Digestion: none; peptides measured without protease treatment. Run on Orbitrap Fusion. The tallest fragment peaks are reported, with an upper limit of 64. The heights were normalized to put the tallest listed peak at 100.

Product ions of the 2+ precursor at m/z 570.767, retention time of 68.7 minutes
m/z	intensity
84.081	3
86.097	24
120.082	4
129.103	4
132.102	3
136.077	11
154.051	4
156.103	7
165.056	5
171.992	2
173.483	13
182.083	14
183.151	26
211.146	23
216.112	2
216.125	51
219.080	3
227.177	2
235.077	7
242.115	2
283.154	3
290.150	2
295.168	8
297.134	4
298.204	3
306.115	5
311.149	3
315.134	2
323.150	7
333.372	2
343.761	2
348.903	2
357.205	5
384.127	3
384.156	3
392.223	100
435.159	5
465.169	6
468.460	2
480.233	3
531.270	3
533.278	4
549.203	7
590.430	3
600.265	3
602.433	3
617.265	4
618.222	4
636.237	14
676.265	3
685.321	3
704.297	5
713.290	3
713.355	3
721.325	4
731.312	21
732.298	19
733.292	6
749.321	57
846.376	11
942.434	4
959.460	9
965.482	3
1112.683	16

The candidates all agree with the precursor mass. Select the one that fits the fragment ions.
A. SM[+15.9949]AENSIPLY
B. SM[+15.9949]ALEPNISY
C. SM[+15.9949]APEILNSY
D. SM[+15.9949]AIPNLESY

(A)

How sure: confident
Fragment ions:
ion	m/z
immonium L/I	86.10
immonium Y	136.08
y1	182.08
internal IP-CO	183.15
internal IP	211.15
internal M[+15.9949]A	219.08
b2	235.08
b3-CH4SO	242.12
y2	295.17
b3	306.12
internal AEN	315.13
y3	392.22
b4	435.16
b5	549.20
b6-H2O	618.22
b6	636.24
b7-CH4SO	685.32
a7	721.33
b7-H2O	731.31
b7-NH3	732.30
b7	749.32
b8	846.38
b9-NH3	942.43
b9	959.46